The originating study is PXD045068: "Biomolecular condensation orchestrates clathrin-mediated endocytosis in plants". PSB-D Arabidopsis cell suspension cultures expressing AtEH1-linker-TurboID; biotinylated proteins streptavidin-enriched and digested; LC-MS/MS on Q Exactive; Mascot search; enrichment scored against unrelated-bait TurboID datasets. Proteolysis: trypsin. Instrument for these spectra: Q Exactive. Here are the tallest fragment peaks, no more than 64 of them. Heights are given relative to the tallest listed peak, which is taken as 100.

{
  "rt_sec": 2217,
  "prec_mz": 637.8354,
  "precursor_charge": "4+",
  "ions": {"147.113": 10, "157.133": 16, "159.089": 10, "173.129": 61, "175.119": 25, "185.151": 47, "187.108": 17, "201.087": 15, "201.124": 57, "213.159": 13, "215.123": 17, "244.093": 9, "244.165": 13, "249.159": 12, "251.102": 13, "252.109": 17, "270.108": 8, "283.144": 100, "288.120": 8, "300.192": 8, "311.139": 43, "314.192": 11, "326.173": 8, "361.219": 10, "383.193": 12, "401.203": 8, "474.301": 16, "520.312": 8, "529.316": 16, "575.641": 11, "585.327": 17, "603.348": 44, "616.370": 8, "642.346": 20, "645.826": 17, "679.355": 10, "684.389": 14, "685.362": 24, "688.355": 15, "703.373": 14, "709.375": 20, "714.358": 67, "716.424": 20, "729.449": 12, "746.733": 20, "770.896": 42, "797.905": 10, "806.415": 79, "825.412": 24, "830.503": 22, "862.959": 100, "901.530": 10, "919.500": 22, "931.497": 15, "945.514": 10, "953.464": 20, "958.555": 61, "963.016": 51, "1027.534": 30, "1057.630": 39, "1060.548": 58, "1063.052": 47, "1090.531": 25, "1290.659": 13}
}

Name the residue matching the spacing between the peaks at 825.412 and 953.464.
Measured gap 128.052 versus residue mass 128.059: a match to glutamine (Q).

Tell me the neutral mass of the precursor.
Result 2547.312 Da; calc: (m/z − 1.00728) × 4.

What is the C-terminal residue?
R (arginine).

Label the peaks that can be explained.
175.119: y1, 688.355: y5, 825.412: y6, 953.464: y7, 1090.531: y8, 645.826: y10++, 714.358: y11++, 770.896: y12++, 806.415: y13++, 862.959: y14++, 575.641: y14+++, 919.500: y15++, 963.016: y16++, 642.346: y16+++, 1027.534: y17++, 685.362: y17+++, 1063.052: y18++, 746.733: y19+++, 311.139: b2, 797.905: y13-NH3++, 1060.548: b18-H2O++, 283.144: a2, 173.129: internal SI-CO, 201.087: internal AE, 201.124: internal SI, 252.109: internal HN, 270.108: internal AES-H2O, 288.120: internal AES, 401.203: internal IAES

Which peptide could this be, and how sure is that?
1. FYIAESILAIHSIHQHNYVHR (confident)

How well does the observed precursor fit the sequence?
The deviation from the calculated m/z of 637.8357 is -0.4 ppm.

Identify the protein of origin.
non-specific serine/threonine protein kinase (MYH9.10, F4KFD4), residues 204 to 224; the same sequence is also encoded elsewhere (other genes: 3).

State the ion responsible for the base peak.
It is a2 at m/z 283.144: the first 2 residues (FY), charge 1+, minus CO.

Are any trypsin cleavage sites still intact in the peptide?
None.